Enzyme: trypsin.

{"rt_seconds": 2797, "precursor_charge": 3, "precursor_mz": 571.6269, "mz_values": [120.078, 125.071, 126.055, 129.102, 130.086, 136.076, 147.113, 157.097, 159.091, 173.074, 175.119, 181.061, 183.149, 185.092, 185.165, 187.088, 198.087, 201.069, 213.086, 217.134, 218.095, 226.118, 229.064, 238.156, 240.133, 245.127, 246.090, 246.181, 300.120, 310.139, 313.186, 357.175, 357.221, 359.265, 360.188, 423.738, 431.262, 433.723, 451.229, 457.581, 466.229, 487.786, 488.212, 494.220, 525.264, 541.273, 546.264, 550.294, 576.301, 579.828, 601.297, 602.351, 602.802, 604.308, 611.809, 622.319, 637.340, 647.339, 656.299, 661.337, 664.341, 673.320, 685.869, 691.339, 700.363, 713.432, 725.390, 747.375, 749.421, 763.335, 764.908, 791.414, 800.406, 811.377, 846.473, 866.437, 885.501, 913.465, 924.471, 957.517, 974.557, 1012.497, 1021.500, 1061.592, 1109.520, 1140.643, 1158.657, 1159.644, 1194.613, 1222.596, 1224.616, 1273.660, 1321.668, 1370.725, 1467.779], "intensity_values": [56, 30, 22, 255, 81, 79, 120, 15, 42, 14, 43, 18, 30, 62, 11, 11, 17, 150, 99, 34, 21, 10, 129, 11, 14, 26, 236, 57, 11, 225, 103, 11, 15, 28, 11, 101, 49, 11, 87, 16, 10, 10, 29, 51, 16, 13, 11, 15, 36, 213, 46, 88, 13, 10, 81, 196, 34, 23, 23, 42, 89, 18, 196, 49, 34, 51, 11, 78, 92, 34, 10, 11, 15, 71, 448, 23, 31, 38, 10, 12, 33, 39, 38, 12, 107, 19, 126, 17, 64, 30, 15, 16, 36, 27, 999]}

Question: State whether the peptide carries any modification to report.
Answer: None.

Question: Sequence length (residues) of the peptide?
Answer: 16 residues.

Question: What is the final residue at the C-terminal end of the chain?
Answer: Lysine (K).

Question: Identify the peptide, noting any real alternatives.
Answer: MNPPDPSKPFGGELVK (confidence 0.99)

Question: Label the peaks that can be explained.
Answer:
ion	m/z
y1+	147.113
y2+	246.181
y3+	359.265
y6+	602.351
y7+	749.421
y8+	846.473
y8++	423.738
y9+	974.557
y9++	487.786
y10+	1061.592
y11+	1158.657
y11++	579.828
y12++	637.340
y13+	1370.725
y13++	685.869
y13+++	457.581
y14+	1467.779
y15++	791.414
b2+	246.090
y1-H2O+	129.102
y1-NH3+	130.086
y11-H2O+	1140.643
y14-H2O++	725.390
b2-NH3+	229.064
a2+	218.095
internal-PS-CO	157.097
internal-PS	185.092
internal-PD	213.086
internal-PF-CO	217.134
internal-PF	245.127
internal-DPS	300.120
internal-PPD	310.139
internal-PSK	313.186
internal-GGEL	357.175
internal-PFGGE	488.212
internal-PPDPS	494.220
internal-PDPSK	525.264
internal-PFGGEL	601.297
internal-PPDPSK	622.319
imm. F	120.078